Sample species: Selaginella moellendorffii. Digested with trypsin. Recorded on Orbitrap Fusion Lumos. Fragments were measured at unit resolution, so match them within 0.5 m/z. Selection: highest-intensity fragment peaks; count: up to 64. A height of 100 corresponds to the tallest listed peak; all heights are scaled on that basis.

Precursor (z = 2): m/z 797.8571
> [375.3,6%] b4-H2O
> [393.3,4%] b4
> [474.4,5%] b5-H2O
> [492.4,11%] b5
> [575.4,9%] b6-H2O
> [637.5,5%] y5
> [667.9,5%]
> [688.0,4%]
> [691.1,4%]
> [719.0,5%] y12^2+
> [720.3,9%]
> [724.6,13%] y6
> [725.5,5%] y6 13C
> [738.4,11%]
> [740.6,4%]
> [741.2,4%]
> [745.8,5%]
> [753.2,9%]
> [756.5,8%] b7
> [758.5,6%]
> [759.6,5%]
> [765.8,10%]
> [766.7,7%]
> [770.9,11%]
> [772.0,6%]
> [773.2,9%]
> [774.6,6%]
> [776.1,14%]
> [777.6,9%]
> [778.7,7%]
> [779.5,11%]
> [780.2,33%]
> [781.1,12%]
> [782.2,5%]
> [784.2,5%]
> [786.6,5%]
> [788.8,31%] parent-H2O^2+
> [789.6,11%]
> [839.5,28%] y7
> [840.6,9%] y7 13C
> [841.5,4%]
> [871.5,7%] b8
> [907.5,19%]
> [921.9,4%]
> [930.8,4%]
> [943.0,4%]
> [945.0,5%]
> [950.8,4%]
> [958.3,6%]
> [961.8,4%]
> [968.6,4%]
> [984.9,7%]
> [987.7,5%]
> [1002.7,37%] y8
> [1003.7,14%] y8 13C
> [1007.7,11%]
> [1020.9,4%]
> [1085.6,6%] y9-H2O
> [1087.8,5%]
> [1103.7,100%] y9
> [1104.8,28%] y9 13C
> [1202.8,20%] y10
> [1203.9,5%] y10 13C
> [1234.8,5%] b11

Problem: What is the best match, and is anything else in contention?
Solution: TGSFVTYDSM[+15.9949]ESVR (high, 99%)